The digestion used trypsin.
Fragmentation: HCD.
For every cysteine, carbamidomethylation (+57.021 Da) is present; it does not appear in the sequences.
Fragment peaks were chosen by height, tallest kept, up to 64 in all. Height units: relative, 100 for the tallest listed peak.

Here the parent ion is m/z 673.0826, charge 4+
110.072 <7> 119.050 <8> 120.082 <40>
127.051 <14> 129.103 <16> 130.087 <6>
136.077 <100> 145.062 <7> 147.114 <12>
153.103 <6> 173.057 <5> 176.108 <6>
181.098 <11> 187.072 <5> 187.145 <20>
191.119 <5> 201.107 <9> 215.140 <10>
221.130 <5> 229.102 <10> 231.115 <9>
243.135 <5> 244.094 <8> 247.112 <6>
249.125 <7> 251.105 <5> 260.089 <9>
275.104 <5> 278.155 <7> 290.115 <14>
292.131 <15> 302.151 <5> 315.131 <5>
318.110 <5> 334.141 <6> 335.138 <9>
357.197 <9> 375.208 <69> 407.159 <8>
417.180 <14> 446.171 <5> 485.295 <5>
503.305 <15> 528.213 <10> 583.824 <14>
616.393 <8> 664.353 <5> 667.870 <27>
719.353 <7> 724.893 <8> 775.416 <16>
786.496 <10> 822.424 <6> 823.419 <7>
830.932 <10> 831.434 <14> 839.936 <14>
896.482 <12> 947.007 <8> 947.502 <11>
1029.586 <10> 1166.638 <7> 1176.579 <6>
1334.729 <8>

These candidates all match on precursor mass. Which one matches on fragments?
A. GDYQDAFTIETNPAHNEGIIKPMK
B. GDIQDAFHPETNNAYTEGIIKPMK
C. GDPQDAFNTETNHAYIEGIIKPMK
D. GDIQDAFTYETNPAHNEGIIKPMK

Choice A, GDYQDAFTIETNPAHNEGIIKPMK. For the b and y ions, the match counts are 17 for A, 7 for B, 7 for C and 15 for D.

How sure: confident
Peaks accounted for:
y(1) 147.114
y(2) 278.155
y(3) 375.208
y(4) 503.305
y(5) 616.393
y(7) 786.496
y(9) 1029.586
y(10) 1166.638
y(10)^2+ 583.824
y(12) 1334.729
y(12)^2+ 667.870
y(13)^2+ 724.893
y(14)^2+ 775.416
y(15)^2+ 839.936
y(16)^2+ 896.482
y(17)^2+ 947.007
b(2) 173.057
y(1)-18 129.103
y(1)-17 130.087
y(3)-18 357.197
y(4)-18 485.295
y(15)-18^2+ 830.932
b(3)-18 318.110
b(4)-18 446.171
a(2) 145.062
internal DA 187.072
internal TI-28 187.145
internal PM-28 201.107
internal TI 215.140
internal FT-28 221.130
internal PM 229.102
internal FT-18 231.115
internal IE 243.135
internal QD 244.094
internal FT 249.125
internal YQ 292.131
internal QDA 315.131
internal DAF 334.141
internal DYQ 407.159
Imm-H 110.072
Imm-F 120.082
Imm-Y 136.077
y(15)-18^2+ isotope 831.434
y(17)^2+ isotope 947.502